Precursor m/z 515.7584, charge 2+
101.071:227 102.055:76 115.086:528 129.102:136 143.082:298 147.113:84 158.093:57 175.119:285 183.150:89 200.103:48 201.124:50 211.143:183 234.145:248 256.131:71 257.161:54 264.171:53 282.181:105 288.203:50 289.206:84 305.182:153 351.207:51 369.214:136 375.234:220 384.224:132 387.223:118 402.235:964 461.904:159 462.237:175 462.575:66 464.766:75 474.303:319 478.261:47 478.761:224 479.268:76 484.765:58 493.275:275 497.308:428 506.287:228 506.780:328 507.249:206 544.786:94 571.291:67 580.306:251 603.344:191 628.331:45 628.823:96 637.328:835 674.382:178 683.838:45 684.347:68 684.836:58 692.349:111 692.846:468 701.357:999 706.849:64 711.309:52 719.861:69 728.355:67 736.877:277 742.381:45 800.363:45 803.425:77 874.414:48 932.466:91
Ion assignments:
m/z 175.12: y1
m/z 874.41: y8
m/z 571.29: b5
m/z 158.09: y1-NH3
m/z 507.25: p-NH3(2+)
m/z 102.06: imm. E
Proposed peptide: RADEVPGMR
Confidence in the match: 90%
Alternatives: none
Calculated monoisotopic mass: 1029.5026 Da
Precursor error: -0.3 ppm
Matched intensity: 6%
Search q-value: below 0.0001
Protein match: Probable DNA 3'-5' helicase RecG (Amuc_1212, B2URF2)
Protein's organism: Akkermansia muciniphila
Likely interfering peptide: AAQNAREEAEVTVR/3 at m/z 515.27, with b2 143.08, y3 375.23, y4 474.30, y5 603.34, y6 674.38, y7 803.43, y8 932.47

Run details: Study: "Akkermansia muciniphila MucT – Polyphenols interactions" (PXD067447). Organism: Akkermansia muciniphila ATCC BAA-835. Conditions of this sample: strain: MucT (ATCC BAA-835); material: cells; medium: basal medium; treatment: vehicle control; time: 21 h. The peptides result from digestion with trypsin. How were the spectra acquired? On Orbitrap Exploris 480, using HCD.